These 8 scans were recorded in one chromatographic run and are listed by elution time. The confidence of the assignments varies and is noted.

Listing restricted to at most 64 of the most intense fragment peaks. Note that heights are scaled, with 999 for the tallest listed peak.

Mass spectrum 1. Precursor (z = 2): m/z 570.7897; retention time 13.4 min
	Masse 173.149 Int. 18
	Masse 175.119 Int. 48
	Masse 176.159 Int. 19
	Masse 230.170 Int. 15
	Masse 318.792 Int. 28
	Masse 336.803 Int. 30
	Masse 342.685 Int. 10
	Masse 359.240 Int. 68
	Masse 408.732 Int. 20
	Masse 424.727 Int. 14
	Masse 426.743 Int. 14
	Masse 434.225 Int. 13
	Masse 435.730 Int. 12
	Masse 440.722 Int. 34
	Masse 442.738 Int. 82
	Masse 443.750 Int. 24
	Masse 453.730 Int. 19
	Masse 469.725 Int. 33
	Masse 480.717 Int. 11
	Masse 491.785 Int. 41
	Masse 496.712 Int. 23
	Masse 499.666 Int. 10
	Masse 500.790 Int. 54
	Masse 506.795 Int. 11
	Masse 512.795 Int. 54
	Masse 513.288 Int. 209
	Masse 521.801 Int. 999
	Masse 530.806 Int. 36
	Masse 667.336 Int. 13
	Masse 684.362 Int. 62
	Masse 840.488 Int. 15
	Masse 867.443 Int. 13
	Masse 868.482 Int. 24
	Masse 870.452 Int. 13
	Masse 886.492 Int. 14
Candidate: [TMT6plex]-S[Phospho]RNDAIR
Estimated probability: 0.45
Other possibilities: [TMT6plex]-S[Phospho]RNDALR (confidence 0.45)
Marked peaks (first sequence): [(175.119, "y1"), (230.170, "whole tag"), (342.685, "b4-H3PO4++"), (359.240, "y3"), (521.801, "p-H3PO4++"), (684.362, "b4-H3PO4"), (868.482, "b6-H3PO4")]

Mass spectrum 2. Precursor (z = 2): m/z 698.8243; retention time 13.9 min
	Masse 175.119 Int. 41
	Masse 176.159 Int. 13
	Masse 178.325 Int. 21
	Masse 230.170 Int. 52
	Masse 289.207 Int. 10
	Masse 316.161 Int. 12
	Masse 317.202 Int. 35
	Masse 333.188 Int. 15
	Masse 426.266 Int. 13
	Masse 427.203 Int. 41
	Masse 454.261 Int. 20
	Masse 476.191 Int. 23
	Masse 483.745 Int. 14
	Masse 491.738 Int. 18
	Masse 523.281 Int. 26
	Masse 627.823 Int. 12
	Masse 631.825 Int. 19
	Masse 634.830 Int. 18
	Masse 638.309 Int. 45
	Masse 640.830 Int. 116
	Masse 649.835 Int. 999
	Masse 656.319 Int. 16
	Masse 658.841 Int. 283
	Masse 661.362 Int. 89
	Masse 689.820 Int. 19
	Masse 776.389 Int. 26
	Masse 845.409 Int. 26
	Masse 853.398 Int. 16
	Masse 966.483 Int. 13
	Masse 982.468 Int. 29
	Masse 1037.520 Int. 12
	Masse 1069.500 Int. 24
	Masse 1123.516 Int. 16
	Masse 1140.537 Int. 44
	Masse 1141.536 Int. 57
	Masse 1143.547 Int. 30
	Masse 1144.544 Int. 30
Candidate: [TMT6plex]-SHS[Phospho]DTNIASR
Estimated probability: 0.99
Other possibilities: -
Precursor error: -0.4 ppm
Bond coverage: 7 of 9
Species: Mus musculus
Marked peaks: [(175.119, "y1"), (230.170, "whole tag"), (289.207, "a1"), (316.161, "y3-NH3"), (317.202, "b1"), (333.188, "y3"), (426.266, "a2"), (427.203, "b6-H3PO4++"), (454.261, "b2"), (476.191, "b6++"), (483.745, "b7-H3PO4++"), (491.738, "y9-H3PO4++"), (523.281, "b3-H3PO4"), (638.309, "b4-H3PO4"), (649.835, "p-H3PO4++"), (661.362, "y6"), (689.820, "p-H2O++"), (776.389, "y7"), (845.409, "y8-H3PO4"), (853.398, "b6-H3PO4"), (966.483, "b7-H3PO4"), (982.468, "y9-H3PO4"), (1037.520, "b8-H3PO4")]

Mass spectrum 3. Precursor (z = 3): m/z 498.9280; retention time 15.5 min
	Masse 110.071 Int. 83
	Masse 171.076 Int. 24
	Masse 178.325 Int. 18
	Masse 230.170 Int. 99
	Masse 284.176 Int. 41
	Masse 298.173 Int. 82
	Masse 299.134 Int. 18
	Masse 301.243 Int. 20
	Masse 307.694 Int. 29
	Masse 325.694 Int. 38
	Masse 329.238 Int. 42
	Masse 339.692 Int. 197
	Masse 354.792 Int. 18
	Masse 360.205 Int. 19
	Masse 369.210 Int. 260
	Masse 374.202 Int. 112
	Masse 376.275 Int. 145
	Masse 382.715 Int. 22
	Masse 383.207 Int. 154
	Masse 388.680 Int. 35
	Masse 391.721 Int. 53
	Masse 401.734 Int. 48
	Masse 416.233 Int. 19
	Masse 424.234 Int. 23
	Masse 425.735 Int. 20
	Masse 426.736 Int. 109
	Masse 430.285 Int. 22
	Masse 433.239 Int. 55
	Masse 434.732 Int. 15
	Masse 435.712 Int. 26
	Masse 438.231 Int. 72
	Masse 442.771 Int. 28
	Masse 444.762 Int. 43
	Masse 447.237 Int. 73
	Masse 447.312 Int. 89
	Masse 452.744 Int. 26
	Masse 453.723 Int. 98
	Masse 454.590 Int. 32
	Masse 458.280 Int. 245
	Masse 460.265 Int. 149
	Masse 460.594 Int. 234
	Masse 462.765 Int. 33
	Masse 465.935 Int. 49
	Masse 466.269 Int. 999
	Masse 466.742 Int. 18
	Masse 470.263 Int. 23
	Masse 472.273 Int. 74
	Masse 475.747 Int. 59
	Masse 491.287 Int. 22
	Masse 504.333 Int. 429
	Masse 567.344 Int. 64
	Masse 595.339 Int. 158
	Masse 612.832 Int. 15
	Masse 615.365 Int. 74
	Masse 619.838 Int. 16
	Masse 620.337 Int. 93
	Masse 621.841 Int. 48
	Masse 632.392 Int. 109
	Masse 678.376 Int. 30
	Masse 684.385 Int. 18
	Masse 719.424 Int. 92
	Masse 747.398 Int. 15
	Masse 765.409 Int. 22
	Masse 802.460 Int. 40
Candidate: [TMT6plex]-VEHT[Phospho]SQGAK[TMT6plex]
Estimated probability: 0.98
Other possibilities: -
Precursor error: -1.6 ppm
Bond coverage: 8 of 8
Marked peaks: [(110.071, "immonium H"), (230.170, "whole tag"), (298.173, "b3++"), (301.243, "a1"), (329.238, "b1"), (339.692, "b4-H3PO4++"), (376.275, "y1"), (383.207, "b5-H3PO4++"), (388.680, "b4++"), (401.734, "y6-H3PO4++"), (430.285, "a2"), (447.237, "b6-H3PO4++"), (447.312, "y2"), (458.280, "b2"), (466.269, "p-H3PO4+++"), (470.263, "y7-H3PO4++"), (475.747, "b7-H3PO4++"), (504.333, "y3"), (567.344, "a3"), (595.339, "b3"), (615.365, "y4-NH3"), (632.392, "y4"), (678.376, "b4-H3PO4"), (719.424, "y5"), (765.409, "b5-H3PO4"), (802.460, "y6-H3PO4")]

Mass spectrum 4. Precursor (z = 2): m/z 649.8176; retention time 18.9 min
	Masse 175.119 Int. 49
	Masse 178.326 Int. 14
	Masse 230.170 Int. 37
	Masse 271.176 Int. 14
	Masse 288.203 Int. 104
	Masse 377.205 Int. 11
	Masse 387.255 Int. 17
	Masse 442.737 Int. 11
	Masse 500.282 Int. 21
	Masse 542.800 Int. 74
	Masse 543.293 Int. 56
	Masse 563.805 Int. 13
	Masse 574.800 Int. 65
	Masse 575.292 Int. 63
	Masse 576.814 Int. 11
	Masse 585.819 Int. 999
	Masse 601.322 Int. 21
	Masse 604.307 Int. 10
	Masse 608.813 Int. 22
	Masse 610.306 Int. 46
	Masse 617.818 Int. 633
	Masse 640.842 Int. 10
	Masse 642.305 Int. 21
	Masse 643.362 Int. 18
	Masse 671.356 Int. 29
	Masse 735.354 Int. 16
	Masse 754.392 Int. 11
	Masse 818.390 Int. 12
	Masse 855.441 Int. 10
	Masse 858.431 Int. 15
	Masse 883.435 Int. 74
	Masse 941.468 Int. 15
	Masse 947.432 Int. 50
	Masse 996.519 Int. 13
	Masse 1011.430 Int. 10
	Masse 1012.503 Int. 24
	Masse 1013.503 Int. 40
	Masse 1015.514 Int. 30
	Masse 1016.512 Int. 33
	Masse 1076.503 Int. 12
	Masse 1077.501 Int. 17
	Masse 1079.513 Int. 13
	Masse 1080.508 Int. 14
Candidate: [TMT6plex]-M[Oxidation]QTEM[Oxidation]ELR
Estimated probability: 0.90
Other possibilities: -
Precursor error: -0.2 ppm
Bond coverage: 4 of 7
Species: Mus musculus
Marked peaks: [(175.119, "y1"), (230.170, "whole tag"), (271.176, "y2-NH3"), (288.203, "y2"), (377.205, "b1"), (500.282, "y4-CH4SO"), (617.818, "p-CH4SO++"), (671.356, "b4-CH4SO"), (735.354, "b4"), (818.390, "b5-CH4SO"), (858.431, "y7-CH4SO"), (947.432, "b6-CH4SO"), (1011.430, "b6")]

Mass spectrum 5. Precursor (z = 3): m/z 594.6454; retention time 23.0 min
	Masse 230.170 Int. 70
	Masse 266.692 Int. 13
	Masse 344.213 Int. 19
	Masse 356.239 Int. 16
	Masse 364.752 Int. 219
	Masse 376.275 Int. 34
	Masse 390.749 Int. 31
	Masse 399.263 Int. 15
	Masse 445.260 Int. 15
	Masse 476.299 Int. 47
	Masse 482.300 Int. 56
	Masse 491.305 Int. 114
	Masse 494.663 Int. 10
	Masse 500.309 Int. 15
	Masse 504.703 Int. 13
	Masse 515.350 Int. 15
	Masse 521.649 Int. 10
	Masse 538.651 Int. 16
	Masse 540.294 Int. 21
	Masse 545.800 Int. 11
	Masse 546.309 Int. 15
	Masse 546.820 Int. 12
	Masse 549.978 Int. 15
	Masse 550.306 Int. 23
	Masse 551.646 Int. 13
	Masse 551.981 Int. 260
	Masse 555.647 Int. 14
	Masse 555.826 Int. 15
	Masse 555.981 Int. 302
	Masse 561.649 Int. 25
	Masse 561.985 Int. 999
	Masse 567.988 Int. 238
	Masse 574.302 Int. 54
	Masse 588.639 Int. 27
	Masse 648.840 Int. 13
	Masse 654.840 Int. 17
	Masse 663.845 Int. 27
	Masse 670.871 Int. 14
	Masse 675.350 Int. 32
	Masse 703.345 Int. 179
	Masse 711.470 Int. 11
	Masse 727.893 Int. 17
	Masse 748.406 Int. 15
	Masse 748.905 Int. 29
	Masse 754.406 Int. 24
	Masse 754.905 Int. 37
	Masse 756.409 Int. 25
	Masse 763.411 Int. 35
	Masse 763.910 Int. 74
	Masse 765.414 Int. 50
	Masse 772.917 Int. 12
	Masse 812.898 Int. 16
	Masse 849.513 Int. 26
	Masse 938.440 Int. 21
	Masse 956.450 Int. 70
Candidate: [TMT6plex]-NTEEPSS[Phospho]PVRK[TMT6plex]
Estimated probability: 0.95
Other possibilities: -
Precursor error: +1.0 ppm
Bond coverage: 7 of 10
Species: Mus musculus
Marked peaks: [(230.170, "whole tag"), (266.692, "y2++"), (344.213, "b1"), (356.239, "y4-NH3++"), (364.752, "y4++"), (376.275, "y1"), (399.263, "y5-H3PO4++"), (445.260, "b2"), (491.305, "y7-H3PO4++"), (515.350, "y2-NH3"), (540.294, "y7++"), (546.309, "a3"), (555.826, "y8-H3PO4++"), (561.985, "p-H3PO4+++"), (574.302, "b3"), (588.639, "p-H2O+++"), (654.840, "b10-H3PO4++"), (670.871, "y10-H3PO4++"), (675.350, "a4"), (703.345, "b4"), (711.470, "y4-NH3"), (956.450, "b7-H3PO4")]

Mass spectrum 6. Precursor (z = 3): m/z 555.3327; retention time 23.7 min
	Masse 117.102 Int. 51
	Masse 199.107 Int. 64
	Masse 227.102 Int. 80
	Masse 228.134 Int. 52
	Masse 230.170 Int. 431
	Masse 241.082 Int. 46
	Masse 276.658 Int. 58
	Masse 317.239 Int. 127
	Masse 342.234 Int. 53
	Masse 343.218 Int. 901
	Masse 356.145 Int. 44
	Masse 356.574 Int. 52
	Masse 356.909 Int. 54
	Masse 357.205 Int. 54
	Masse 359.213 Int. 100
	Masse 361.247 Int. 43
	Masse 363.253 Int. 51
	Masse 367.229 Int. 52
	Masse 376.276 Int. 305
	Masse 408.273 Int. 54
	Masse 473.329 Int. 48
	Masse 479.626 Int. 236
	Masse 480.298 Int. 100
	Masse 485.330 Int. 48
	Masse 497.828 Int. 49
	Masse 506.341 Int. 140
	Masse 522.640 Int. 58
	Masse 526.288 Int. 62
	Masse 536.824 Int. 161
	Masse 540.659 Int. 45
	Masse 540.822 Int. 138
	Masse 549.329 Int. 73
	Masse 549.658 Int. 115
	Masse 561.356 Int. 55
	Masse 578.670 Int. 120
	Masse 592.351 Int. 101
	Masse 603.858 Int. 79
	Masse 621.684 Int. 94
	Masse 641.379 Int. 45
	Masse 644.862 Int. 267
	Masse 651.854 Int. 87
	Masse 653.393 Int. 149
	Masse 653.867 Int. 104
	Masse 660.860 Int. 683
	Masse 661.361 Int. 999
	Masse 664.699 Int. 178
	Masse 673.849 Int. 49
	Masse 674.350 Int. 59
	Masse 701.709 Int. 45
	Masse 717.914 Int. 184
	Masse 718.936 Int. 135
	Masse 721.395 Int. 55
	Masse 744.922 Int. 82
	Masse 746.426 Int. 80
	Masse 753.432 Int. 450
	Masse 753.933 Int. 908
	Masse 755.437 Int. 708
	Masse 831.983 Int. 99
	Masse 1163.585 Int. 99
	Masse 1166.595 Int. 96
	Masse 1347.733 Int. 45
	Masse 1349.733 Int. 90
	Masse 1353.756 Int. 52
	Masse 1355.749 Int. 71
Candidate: [TMT6plex]-EVK[TMT6plex]QETDK[TMT6plex]
Estimated probability: 0.90
Other possibilities: -
Precursor error: +0.1 ppm
Bond coverage: 6 of 7
Species: Mus musculus
Marked peaks: [(230.170, "whole tag"), (359.213, "b1"), (376.276, "y1"), (408.273, "b3++"), (536.824, "b5++"), (549.329, "p-H2O+++"), (549.658, "p-NH3+++"), (592.351, "y3"), (603.858, "y6++"), (644.862, "b7++"), (653.393, "y7++"), (721.395, "y4")]

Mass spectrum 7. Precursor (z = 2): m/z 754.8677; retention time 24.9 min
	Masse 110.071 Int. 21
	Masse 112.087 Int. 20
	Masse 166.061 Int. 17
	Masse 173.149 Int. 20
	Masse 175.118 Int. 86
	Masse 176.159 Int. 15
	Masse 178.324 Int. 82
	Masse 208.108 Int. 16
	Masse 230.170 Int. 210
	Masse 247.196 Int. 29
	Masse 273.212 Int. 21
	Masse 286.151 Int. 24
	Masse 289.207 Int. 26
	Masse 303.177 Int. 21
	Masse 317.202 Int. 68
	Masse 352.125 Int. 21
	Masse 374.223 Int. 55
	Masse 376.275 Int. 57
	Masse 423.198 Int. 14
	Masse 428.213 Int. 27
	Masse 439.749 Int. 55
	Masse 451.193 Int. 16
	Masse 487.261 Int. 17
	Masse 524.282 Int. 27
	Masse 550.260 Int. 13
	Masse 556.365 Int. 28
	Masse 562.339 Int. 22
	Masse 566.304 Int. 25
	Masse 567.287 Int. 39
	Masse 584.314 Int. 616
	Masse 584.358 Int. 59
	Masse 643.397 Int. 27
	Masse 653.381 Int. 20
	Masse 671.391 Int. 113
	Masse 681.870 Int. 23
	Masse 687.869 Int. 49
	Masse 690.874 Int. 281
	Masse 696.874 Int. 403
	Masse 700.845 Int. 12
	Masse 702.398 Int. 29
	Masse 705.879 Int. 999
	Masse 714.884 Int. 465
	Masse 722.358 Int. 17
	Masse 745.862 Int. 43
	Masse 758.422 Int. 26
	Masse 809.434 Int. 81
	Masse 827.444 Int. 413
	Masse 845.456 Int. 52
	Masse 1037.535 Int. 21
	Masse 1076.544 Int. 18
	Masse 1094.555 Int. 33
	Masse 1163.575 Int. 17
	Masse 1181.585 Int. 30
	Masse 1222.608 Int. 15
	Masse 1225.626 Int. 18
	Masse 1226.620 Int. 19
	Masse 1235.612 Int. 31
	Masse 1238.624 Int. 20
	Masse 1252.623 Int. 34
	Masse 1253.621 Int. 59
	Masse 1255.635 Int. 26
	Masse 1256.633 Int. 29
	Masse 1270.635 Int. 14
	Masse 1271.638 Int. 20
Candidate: [TMT6plex]-SGPLSSS[Phospho]PPSQR
Estimated probability: 0.98
Other possibilities: -
Precursor error: -1.7 ppm
Bond coverage: 9 of 11
Species: Mus musculus
Marked peaks: [(112.087, "immonium R-NH3"), (175.118, "y1"), (230.170, "whole tag"), (286.151, "y2-NH3"), (289.207, "a1"), (303.177, "y2"), (317.202, "b1"), (374.223, "b2"), (487.261, "y4"), (556.365, "a4"), (566.304, "y5-H2O"), (567.287, "y5-NH3"), (584.314, "y5"), (584.358, "b4"), (643.397, "a5"), (653.381, "b5-H2O"), (671.391, "b5"), (705.879, "p-H3PO4++"), (745.862, "p-H2O++"), (758.422, "b6"), (827.444, "b7-H3PO4"), (1037.535, "y10-H3PO4"), (1094.555, "y11-H3PO4")]

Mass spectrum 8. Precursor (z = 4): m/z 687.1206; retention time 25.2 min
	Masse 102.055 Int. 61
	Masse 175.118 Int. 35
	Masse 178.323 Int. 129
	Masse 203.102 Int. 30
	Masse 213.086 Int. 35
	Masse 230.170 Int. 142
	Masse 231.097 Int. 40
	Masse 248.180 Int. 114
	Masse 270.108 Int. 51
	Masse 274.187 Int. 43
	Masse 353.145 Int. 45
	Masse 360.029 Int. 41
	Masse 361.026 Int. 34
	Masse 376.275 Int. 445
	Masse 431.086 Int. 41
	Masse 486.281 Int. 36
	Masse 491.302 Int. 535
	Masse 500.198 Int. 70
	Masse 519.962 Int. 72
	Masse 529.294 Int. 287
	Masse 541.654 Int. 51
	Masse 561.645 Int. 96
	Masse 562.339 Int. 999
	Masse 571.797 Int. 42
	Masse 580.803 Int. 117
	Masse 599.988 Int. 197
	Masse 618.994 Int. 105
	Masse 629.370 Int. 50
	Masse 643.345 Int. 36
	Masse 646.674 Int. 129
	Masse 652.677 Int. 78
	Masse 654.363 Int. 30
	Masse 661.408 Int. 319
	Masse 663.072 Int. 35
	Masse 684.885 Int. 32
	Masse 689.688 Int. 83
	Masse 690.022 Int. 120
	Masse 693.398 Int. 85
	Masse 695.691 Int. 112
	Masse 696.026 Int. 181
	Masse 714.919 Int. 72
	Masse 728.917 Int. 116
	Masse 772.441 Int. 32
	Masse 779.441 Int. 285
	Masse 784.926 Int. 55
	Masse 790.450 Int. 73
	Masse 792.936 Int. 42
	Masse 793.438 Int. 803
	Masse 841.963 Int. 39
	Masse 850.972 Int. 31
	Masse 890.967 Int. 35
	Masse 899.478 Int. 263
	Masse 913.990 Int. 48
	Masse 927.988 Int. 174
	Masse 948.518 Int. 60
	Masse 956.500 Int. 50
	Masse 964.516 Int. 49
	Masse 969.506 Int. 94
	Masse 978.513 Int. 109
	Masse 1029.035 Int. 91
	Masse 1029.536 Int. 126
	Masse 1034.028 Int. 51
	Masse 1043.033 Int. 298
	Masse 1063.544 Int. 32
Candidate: [TMT6plex]-QK[TMT6plex]QREEQAEPDGTEVADK[TMT6plex]
Estimated probability: 0.99
Other possibilities: -
Precursor error: -0.6 ppm
Bond coverage: 12 of 17
Marked peaks: [(102.055, "immonium E"), (203.102, "TE-CO internal"), (213.086, "PD internal"), (230.170, "whole tag"), (231.097, "TE internal"), (270.108, "PDG internal"), (376.275, "y1"), (486.281, "b8+++"), (491.302, "y2"), (500.198, "PDGTE internal"), (529.294, "b9+++"), (561.645, "b10+++"), (562.339, "y3"), (571.797, "y9-H2O++"), (580.803, "y9++"), (599.988, "b11+++"), (618.994, "b12+++"), (629.370, "b6++"), (652.677, "b13+++"), (661.408, "y4"), (684.885, "b7-NH3++"), (693.398, "b7++"), (695.691, "b14+++"), (696.026, "b14+++ isotope"), (728.917, "b8++"), (772.441, "y5-H2O"), (784.926, "b9-NH3++"), (790.450, "y5"), (793.438, "b9++"), (841.963, "b10++"), (890.967, "b11-NH3++"), (899.478, "b11++"), (927.988, "b12++"), (948.518, "y7"), (969.506, "b13-H2O++"), (978.513, "b13++"), (1034.028, "b14-H2O++"), (1043.033, "b14++"), (1063.544, "y8")]

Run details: The sample is from Mus musculus. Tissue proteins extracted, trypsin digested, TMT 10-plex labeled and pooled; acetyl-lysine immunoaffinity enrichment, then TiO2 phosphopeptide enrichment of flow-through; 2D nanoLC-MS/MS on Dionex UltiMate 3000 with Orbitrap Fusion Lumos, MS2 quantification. Sample details: strain: C57BL/6J; material: quadriceps muscle; extract: TiO2 phosphopeptide enrichment (acetyl-lysine flow-through); sex: female; mixed groups: young, aged, aged + Corylin, pooled reference. The proteins underwent trypsin digestion. Acquisition instrument: Orbitrap Fusion Lumos.